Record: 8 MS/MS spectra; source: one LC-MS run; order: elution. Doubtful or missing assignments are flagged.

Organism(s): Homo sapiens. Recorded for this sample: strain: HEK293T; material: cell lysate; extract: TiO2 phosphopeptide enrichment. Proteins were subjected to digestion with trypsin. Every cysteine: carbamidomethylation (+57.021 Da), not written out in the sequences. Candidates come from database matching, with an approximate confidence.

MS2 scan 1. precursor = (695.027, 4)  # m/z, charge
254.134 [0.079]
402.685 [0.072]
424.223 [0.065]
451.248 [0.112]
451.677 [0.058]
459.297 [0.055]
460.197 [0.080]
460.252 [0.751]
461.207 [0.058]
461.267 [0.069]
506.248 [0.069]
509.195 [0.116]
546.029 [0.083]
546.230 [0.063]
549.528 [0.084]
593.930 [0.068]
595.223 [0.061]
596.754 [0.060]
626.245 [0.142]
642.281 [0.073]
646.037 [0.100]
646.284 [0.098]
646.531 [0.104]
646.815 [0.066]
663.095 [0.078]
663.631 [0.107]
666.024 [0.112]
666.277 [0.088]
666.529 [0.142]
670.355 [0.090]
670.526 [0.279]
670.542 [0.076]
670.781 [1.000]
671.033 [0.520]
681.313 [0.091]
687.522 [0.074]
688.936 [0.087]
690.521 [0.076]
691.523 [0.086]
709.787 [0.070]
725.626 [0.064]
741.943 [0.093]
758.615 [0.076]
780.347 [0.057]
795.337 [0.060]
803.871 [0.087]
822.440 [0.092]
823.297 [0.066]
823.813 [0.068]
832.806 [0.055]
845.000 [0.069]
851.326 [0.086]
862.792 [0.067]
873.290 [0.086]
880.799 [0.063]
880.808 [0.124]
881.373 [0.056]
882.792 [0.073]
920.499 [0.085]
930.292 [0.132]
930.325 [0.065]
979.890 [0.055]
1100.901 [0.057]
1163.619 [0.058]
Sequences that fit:
1. DRPHAS[Phospho]GTDGDES[Phospho]EEDPPEHKPSK (tentative)
2. DRPHASGT[Phospho]DGDES[Phospho]EEDPPEHKPSK (doubtful)
The doubt is over which residue is modified.
Organism: Homo sapiens
Explained peaks, taking the likeliest candidate: 459.297 -> y4, 822.440 -> y7, 460.252 -> y8++, 646.815 -> y11++, 1100.901 -> y19++, 506.248 -> b4, 451.677 -> b8++, 509.195 -> b9++, 595.223 -> b11++, 451.248 -> y8-H2O++, 681.313 -> y12-H3PO4++, 979.890 -> y17-H2O++, 402.685 -> b8-H3PO4++, 460.197 -> b9-H3PO4++, 546.230 -> b11-H3PO4++, 823.297 -> b15-H3PO4++, 880.808 -> b16-H3PO4++, 670.526 -> precursor-H3PO4++++, 690.521 -> precursor-H2O++++

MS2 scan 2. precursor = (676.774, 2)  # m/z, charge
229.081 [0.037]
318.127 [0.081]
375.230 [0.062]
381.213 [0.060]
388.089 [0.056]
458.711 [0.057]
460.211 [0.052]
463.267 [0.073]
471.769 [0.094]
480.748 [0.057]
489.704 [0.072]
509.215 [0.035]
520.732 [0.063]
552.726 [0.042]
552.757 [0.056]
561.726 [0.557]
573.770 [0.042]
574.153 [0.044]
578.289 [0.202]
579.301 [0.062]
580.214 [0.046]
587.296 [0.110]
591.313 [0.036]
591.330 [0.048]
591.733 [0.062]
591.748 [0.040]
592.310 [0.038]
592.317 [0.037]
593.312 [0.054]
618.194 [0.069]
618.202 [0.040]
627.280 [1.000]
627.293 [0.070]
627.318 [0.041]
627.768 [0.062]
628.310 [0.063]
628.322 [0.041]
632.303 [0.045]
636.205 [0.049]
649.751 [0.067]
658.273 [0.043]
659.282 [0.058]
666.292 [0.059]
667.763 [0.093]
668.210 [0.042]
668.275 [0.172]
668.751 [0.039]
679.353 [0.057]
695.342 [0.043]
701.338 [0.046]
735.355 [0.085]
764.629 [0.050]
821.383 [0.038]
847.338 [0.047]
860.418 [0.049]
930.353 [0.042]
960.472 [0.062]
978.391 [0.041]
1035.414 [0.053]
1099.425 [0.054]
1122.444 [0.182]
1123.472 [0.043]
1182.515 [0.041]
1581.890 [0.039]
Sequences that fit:
1. TESGY[Phospho]GSESSLR (confident)
Cleavages seen: 6 of 11; Organism: Homo sapiens
Explained peaks: 375.230 -> y3, 591.313 -> y5, 735.355 -> y7, 978.391 -> y8, 489.704 -> y8++, 1035.414 -> y9, 1122.444 -> y10, 561.726 -> y10++, 318.127 -> b3, 509.215 -> y9-H2O++, 552.726 -> y10-H2O++, 667.763 -> precursor-H2O++, 388.089 -> internal SGY[Phospho]

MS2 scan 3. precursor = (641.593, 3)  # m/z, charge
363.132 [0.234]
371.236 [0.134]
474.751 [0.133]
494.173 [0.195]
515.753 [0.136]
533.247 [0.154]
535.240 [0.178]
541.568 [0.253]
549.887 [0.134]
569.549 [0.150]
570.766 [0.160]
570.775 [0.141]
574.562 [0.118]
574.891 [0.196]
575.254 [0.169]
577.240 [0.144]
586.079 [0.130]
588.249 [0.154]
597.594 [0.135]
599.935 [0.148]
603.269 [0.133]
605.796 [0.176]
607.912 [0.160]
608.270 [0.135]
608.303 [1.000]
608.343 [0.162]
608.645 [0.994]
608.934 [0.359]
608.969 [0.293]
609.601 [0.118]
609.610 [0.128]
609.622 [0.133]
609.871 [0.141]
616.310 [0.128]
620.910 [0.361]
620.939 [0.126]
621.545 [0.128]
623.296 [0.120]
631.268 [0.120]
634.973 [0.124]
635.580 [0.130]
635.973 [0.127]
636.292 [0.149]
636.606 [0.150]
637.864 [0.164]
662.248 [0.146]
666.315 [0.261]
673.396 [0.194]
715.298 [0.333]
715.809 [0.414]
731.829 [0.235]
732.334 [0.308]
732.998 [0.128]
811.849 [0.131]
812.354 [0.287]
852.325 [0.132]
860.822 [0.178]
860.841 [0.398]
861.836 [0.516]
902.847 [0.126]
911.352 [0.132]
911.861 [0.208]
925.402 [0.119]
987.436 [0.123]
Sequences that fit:
1. TTCMSSQGS[Phospho]DDEQIKR (tentative)
2. TTCMSS[Phospho]QGSDDEQIKR (doubtful)
3. TTCMS[Phospho]SQGSDDEQIKR (doubtful)
The doubt is over which residue is modified.
Organism: Homo sapiens
Explained peaks, taking the likeliest candidate: 673.396 -> y5, 715.298 -> y12++, 860.841 -> y14++, 911.352 -> y15++, 363.132 -> b3, 494.173 -> b4, 666.315 -> y12-H3PO4++, 731.829 -> y13-H3PO4++, 811.849 -> y14-H3PO4++, 852.325 -> y14-NH3++, 902.847 -> y15-NH3++, 608.934 -> precursor-H3PO4+++, 635.580 -> precursor-H2O+++, 732.334 -> y13-H3PO4++ isotope, 911.861 -> y15++ isotope

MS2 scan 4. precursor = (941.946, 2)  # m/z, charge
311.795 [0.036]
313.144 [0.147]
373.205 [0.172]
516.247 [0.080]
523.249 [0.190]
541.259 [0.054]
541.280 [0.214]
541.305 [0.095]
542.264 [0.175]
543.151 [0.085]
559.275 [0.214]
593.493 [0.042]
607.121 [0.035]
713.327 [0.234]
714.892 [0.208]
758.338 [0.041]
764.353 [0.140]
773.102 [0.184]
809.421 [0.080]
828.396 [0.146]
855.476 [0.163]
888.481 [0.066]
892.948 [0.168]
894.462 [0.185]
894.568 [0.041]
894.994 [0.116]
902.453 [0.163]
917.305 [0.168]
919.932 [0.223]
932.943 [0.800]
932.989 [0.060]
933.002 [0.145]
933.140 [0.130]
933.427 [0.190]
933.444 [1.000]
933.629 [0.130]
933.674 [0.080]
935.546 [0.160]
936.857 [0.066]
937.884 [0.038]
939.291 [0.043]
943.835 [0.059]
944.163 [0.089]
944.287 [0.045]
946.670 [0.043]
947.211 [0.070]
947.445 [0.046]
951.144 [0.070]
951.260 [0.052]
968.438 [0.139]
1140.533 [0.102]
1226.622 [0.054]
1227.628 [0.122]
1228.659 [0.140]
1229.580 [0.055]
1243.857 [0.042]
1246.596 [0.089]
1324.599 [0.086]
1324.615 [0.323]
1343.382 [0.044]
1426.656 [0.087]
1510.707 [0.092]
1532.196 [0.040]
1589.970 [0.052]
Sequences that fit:
1. EVQTTPSTASNKVS[Phospho]PEK (leaning)
2. EVQTTPST[Phospho]ASNKVSPEK (doubtful)
The doubt is over which residue is modified.
Organism: Homo sapiens
Explained peaks, taking the likeliest candidate: 373.205 -> y3, 968.438 -> y8, 1140.533 -> y10, 1324.615 -> y12, 713.327 -> y13++, 559.275 -> b5, 1510.707 -> b14, 541.305 -> y5-H3PO4, 541.259 -> b5-H2O, 1226.622 -> b12-H2O, 892.948 -> precursor-H3PO4++, 932.943 -> precursor-H2O++, 933.427 -> precursor-NH3++

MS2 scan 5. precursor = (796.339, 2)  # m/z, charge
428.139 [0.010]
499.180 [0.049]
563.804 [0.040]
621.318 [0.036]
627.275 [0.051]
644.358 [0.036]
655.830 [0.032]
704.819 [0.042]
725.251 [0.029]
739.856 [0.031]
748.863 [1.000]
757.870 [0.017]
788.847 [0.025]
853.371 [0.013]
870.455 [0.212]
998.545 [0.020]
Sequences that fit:
1. SAEDY[Phospho]NSSNALNVK (doubtful)
2. SAEDYNS[Phospho]SNALNVK (doubtful)
3. SAEDYNSS[Phospho]NALNVK (doubtful)
4. S[Phospho]AEDYNSSNALNVK (doubtful)
The doubt is over which residue is modified.
Explained peaks, taking the likeliest candidate: no assignments

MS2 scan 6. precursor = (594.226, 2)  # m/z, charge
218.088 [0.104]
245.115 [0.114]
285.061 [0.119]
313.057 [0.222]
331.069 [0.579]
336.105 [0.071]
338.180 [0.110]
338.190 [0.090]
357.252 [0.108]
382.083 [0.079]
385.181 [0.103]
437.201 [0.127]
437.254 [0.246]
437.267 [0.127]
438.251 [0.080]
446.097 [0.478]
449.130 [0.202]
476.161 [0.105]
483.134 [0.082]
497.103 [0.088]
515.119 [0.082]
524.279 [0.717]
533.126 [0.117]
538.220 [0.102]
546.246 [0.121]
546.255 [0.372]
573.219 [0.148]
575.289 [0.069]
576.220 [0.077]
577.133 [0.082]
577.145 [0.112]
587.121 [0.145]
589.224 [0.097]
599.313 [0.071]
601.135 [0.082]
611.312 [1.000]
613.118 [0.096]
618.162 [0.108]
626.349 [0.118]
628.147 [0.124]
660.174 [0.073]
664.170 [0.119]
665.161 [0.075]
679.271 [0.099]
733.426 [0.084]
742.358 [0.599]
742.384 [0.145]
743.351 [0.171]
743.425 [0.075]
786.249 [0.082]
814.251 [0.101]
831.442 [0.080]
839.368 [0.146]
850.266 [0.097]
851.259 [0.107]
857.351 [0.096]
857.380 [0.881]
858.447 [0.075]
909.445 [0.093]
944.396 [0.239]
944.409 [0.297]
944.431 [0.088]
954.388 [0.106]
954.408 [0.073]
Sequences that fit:
1. Y[Phospho]SDMSSVYR (confident)
Cleavages seen: 7 of 8; Organism: Homo sapiens
Explained peaks: 338.180 -> y2, 437.254 -> y3, 524.279 -> y4, 611.312 -> y5, 742.358 -> y6, 857.380 -> y7, 944.409 -> y8, 331.069 -> b2, 446.097 -> b3, 577.133 -> b4, 664.170 -> b5, 850.266 -> b7, 839.368 -> y7-H2O, 313.057 -> b2-H2O, 437.201 -> internal SSVY

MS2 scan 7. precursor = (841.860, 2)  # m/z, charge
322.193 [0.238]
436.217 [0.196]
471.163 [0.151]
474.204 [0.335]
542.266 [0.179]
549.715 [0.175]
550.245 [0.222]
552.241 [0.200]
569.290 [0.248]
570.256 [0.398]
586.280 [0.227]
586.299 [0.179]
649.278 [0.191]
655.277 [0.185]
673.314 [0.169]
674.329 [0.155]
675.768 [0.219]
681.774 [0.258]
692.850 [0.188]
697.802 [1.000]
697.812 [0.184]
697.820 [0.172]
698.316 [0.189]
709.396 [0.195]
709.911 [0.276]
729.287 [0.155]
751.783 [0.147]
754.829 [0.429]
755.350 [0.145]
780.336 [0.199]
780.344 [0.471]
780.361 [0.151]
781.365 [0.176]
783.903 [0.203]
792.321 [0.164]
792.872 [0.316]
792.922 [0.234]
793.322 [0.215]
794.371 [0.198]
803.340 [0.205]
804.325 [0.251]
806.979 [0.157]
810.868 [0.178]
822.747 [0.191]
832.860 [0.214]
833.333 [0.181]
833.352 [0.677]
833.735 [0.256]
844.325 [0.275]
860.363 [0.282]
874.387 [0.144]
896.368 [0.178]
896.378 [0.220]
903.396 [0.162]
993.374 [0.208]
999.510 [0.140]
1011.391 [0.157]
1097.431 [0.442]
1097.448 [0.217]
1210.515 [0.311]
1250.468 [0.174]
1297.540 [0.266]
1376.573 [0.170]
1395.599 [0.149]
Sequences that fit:
1. SSNPSISDDSY[Phospho]FRK (confident)
Cleavages seen: 7 of 13; Organism: Homo sapiens
Explained peaks: 780.344 -> y5, 1097.431 -> y8, 1210.515 -> y9, 1297.540 -> y10, 649.278 -> y10++, 697.802 -> y11++, 754.829 -> y12++, 586.280 -> b6, 673.314 -> b7, 993.374 -> y7-NH3, 1376.573 -> y11-H2O, 792.872 -> precursor-H3PO4++, 832.860 -> precursor-H2O++, 833.352 -> precursor-NH3++

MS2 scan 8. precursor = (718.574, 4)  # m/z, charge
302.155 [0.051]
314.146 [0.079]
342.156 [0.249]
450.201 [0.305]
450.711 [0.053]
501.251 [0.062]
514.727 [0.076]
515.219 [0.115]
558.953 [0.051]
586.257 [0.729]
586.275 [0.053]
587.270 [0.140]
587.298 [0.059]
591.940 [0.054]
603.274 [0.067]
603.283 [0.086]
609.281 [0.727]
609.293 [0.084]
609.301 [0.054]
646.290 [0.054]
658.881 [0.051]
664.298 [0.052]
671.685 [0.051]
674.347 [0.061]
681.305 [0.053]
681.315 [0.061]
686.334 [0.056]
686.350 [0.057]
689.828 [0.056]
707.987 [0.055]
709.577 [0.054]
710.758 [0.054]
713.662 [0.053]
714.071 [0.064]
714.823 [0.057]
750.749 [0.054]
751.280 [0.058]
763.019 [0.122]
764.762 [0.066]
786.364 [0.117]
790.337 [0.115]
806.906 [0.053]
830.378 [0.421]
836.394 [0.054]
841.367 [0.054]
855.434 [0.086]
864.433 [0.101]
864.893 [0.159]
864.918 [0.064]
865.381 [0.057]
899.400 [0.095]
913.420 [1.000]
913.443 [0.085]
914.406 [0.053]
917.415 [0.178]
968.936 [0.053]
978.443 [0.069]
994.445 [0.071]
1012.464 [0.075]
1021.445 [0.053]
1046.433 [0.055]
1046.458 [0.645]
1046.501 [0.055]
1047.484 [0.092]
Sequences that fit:
1. RGEGDAPFSEPGTTSTQRPSS[Phospho]PETATK (tentative)
2. RGEGDAPFSEPGTTS[Phospho]TQRPSSPETATK (doubtful)
3. RGEGDAPFSEPGTTSTQRPS[Phospho]SPETATK (doubtful)
4. RGEGDAPFSEPGTTSTQRPSSPET[Phospho]ATK (doubtful)
The doubt is over which residue is modified.
Explained peaks, taking the likeliest candidate: 836.394 -> y15++, 864.893 -> y16++, 913.420 -> y17++, 609.281 -> y17+++, 1021.445 -> y19++, 681.305 -> y19+++, 786.364 -> y22+++, 515.219 -> b5, 586.257 -> b6, 342.156 -> b7++, 830.378 -> b8, 917.415 -> b9, 1046.458 -> b10, 686.350 -> y13-H3PO4++, 864.433 -> y17-H3PO4++, 968.936 -> y18-H2O++, 1012.464 -> y19-H2O++, 899.400 -> b9-H2O, 450.201 -> b9-H2O++, 514.727 -> b10-H2O++, 714.071 -> precursor-H2O++++